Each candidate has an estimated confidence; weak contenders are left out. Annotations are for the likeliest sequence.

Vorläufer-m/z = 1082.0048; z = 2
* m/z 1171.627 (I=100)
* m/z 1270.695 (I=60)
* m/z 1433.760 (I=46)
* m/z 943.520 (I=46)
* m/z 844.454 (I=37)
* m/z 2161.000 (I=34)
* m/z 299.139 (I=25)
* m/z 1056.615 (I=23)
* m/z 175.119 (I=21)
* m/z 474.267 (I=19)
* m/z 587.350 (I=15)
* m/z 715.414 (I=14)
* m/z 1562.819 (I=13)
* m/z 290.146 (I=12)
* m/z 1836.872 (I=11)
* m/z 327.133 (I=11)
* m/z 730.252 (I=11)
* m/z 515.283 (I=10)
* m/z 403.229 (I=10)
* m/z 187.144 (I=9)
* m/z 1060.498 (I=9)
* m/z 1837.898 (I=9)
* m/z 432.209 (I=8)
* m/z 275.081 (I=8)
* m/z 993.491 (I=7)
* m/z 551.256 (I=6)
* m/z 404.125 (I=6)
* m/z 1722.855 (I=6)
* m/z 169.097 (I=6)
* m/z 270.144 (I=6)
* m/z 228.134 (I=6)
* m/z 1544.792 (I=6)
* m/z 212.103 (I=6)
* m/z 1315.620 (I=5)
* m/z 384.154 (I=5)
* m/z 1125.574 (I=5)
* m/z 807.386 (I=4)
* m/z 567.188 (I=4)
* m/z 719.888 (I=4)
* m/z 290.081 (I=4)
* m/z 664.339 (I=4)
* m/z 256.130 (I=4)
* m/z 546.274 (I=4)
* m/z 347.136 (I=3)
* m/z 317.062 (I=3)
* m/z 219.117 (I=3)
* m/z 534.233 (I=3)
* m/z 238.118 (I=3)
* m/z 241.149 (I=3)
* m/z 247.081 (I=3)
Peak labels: 175.12 [y1 +R] | 290.15 [y2 +D] | 403.23 [y3 +I] | 474.27 [y4 +A] | 587.35 [y5 +L] | 715.41 [y6 +Q] | 844.45 [y7 +E] | 943.52 [y8 +V] | 1056.62 [y9 +I] | 1171.63 [y10 +D] | 1270.70 [y11 +V] | 1433.76 [y12 +Y] | 1562.82 [y13 +E] | 1722.86 [y14 +C[Carbamidomethyl]] | 1836.87 [y16 +GG] | 327.13 [b2 +YY] | 384.15 [b3 +G] | 730.25 [b6 +GC[Carbamidomethyl]E] | 1544.79 [y13-H2O] | 299.14 [a2] | 275.08 [int. GGC[Carbamidomethyl]] | 290.08 [int. C[Carbamidomethyl]E] | 404.13 [int. GGC[Carbamidomethyl]E]
Interpretation: YYGGC[Carbamidomethyl]EYVDIVEQLAIDR 0.99
Modifications: carbamidomethylation on C5; Calculated mass: 2161.9990 Da; Intensity explained: 75%; Backbone bonds with an ion: 16 of 17; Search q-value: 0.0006; From protein: Serine hydroxymethyltransferase 3 (glyA3, Q9HVI7); Protein's organism: Pseudomonas aeruginosa; Observed mass: 2161.995 Da; Residues the ladder does not order: none

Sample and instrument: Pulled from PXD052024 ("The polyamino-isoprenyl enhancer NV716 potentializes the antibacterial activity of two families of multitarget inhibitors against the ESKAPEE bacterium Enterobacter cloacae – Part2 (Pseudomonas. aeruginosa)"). Sample from Pseudomonas aeruginosa BWHPSA046. Protease for the digest: trypsin. The instrument in this experiment was Q Exactive Plus. Where isotope peaks gave a fragment's charge, it was converted to its singly charged m/z.